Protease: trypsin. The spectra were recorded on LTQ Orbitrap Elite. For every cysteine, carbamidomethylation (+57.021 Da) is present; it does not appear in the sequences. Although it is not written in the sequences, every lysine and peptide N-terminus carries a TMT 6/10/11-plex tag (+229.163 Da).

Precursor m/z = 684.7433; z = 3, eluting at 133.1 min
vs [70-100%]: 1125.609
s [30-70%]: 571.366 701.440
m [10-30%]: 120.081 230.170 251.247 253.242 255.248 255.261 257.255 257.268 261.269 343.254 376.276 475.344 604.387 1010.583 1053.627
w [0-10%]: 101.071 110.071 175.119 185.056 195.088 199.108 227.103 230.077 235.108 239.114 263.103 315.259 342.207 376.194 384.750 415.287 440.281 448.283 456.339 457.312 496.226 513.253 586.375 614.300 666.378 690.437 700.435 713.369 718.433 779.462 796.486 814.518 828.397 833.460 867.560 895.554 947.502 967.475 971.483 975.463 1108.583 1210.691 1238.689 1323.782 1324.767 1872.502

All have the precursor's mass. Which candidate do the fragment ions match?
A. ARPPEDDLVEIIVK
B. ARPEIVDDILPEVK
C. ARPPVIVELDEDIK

Answer: B
The number of matched b and y ions is 3 for A, 13 for B and 3 for C.

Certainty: high
Interpreted peaks: y1+ = 376.276, y2+ = 475.344, y3+ = 604.387, y4+ = 701.440, y5+ = 814.518, b2+ = 457.312, b4++ = 342.207, b5+ = 796.486, b6+ = 895.554, b6++ = 448.283, b7+ = 1010.583, b8+ = 1125.609, b9+ = 1238.689, y3-H2O+ = 586.375, b2-NH3+ = 440.281, b4-NH3+ = 666.378, b5-NH3+ = 779.462, b8-NH3+ = 1108.583, a6+ = 867.560, a9+ = 1210.691, internal PE-CO = 199.108, internal PE = 227.103, tag ion = 230.170